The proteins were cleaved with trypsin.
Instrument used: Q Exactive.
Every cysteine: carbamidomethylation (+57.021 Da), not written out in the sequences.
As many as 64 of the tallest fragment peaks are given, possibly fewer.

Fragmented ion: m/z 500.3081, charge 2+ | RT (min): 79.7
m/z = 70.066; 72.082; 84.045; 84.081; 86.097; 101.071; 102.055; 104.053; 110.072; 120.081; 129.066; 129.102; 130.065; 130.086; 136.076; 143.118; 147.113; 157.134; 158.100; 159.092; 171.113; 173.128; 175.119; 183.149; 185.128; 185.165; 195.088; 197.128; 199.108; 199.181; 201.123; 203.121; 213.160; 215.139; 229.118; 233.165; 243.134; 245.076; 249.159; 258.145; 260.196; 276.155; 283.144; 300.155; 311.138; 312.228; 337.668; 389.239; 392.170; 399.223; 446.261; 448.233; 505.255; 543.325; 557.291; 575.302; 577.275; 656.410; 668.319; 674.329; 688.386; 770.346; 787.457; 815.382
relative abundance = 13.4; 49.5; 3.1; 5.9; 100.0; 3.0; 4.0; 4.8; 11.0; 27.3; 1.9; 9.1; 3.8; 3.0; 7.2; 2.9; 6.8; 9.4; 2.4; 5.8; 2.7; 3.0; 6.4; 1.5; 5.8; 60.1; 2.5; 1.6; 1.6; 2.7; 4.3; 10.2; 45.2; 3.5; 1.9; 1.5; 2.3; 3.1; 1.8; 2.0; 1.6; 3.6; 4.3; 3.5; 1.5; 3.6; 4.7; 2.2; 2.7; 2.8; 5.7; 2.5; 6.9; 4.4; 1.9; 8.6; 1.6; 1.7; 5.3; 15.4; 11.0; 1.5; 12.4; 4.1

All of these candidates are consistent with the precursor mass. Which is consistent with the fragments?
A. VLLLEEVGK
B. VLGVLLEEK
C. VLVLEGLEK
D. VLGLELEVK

Option C. b and y ion matches: 3 for A, 4 for B, 9 for C and 3 for D.

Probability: 0.99
Annotated peaks: Imm-L/I (86.097); a2 (185.165); Imm-V (72.082); b2 (213.160); y7 (787.457); y6 (688.386); y1-H2O (129.102); y5 (575.302); y1 (147.113); Imm-K-NH3 (84.081); y4 (446.261); Imm-E (102.055); b3 (312.228); y2 (276.155); int LEG (300.155); int LE-CO (215.139); Imm-E-H2O (84.045); y1-NH3 (130.086); int GL-CO (143.118); int VLEG (399.223); int GL (171.113); int LE (243.134); y3 (389.239); y2-H2O (258.145); y5-H2O (557.291)